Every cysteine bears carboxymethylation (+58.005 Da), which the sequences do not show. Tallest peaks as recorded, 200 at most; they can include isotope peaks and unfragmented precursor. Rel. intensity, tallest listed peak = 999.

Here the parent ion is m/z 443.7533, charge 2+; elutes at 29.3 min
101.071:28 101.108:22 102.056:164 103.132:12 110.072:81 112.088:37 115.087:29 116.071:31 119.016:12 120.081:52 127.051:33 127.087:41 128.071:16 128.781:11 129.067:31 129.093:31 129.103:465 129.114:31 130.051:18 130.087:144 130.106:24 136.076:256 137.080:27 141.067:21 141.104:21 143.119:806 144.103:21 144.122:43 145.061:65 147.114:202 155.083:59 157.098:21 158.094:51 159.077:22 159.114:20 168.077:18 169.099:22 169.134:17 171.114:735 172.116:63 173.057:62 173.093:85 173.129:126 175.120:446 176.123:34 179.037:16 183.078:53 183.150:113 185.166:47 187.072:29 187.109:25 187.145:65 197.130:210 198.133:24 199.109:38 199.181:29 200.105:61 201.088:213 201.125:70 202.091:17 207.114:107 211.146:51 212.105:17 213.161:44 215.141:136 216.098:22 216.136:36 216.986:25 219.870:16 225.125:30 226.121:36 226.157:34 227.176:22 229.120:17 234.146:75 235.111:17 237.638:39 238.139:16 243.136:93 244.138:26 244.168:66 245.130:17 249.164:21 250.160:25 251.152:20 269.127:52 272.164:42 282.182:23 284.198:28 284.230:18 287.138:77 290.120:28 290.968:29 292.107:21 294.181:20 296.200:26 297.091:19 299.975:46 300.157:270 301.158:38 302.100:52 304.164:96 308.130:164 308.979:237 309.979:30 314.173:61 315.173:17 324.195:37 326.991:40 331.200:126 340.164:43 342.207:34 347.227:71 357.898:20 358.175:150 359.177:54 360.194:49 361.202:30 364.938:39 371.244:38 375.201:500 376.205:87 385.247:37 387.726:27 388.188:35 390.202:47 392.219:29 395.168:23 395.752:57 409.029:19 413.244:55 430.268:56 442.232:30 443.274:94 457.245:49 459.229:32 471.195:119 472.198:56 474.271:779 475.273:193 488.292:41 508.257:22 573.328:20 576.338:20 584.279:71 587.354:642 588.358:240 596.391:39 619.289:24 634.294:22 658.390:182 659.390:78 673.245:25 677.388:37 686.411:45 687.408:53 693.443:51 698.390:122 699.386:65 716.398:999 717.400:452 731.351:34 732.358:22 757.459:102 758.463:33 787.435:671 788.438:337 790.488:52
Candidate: VAEIVAER [0.99]
Modified residues: none
Chemical formula: C38H67N11O13
Monoisotopic mass: 885.4920 Da
Error: +0.1 ppm
Explained intensity: 60%
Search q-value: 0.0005
Protein's organism: Mus musculus
Observed mass: 885.492 Da
Fragment annotation:
102.056,imm E
112.088,imm R-NH3
129.114,imm R
143.119,a2
144.122,a2 M+1
158.094,y1-NH3
171.114,b2
172.116,b2 M+1
173.093,internal AE-CO
175.120,y1
176.123,y1 M+1
183.078,internal AE-H2O
185.166,internal IV-CO
201.088,internal AE
202.091,internal AE M+1
213.161,internal IV
215.141,internal EI-CO
225.125,internal EI-H2O
237.638,y4^2+
238.139,y4^2+ M+1
243.136,internal EI
244.138,internal EI M+1
272.164,a3
284.198,internal IVA
287.138,y2-NH3
294.181,y5^2+
300.157,b3
301.158,b3 M+1
304.164,y2
314.173,internal AEI
324.195,internal EIV-H2O
342.207,internal EIV
358.175,y3-NH3
359.177,y3-NH3 M+1
375.201,y3
376.205,y3 M+1
385.247,a4
413.244,b4
457.245,y4-NH3
474.271,y4
475.273,y4 M+1
587.354,y5
588.358,y5 M+1
698.390,y6-H2O
716.398,y6
717.400,y6 M+1
787.435,y7
788.438,y7 M+1

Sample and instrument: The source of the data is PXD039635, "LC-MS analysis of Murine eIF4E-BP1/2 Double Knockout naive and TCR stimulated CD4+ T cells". The origin of the sample is Mus musculus. Conditions of this sample: material: CD4+ T cells. The enzyme used for digestion was trypsin. The experiment used Orbitrap Fusion as its mass spectrometer.